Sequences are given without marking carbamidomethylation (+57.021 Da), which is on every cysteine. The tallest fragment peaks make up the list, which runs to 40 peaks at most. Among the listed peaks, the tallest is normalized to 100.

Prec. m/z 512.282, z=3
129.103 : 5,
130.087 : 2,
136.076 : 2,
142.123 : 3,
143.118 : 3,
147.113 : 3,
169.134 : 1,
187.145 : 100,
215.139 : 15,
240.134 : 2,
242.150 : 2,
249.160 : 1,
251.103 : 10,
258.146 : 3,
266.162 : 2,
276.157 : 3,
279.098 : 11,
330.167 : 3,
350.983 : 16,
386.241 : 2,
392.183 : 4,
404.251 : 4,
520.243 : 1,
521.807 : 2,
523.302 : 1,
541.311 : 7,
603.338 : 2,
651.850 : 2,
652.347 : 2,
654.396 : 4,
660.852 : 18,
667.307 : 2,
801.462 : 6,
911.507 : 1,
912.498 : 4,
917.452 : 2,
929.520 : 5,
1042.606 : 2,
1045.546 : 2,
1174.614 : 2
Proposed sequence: TIDYIQFLHKEK
Confidence in the match: high
Mods: none; Molecular formula: C72H111N17O20; Theoretical neutral mass: 1533.8191 Da; Share of listed intensity explained: 87%; Cleavages seen: 10 of 11; Protein: Max-like protein X (MLX, Q9UH92); Observed mass: 1533.824 Da; Residues whose order the peaks leave open: T1-I2
Explained peaks:
y1	147.113
y2	276.157
y3	404.251
y4	541.311
y5	654.396
y6	801.462
y7	929.520
y8	1042.606
y8++	521.807
y9++	603.338
y10++	660.852
b2	215.139
b3	330.167
y1-H2O	129.103
y1-NH3	130.087
y2-H2O	258.146
y3-H2O	386.241
y4-H2O	523.302
y7-H2O	911.507
y7-NH3	912.498
y10-H2O++	651.850
a2	187.145
internal IQ	242.150
internal DY-CO	251.103
internal HK	266.162
internal DY	279.098
internal IDY	392.183
internal DYIQ	520.243
Imm-Y	136.076
y10-H2O++ isotope	652.347

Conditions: The sample was prepared from Homo sapiens. Digest: trypsin. The data were collected using HCD fragmentation.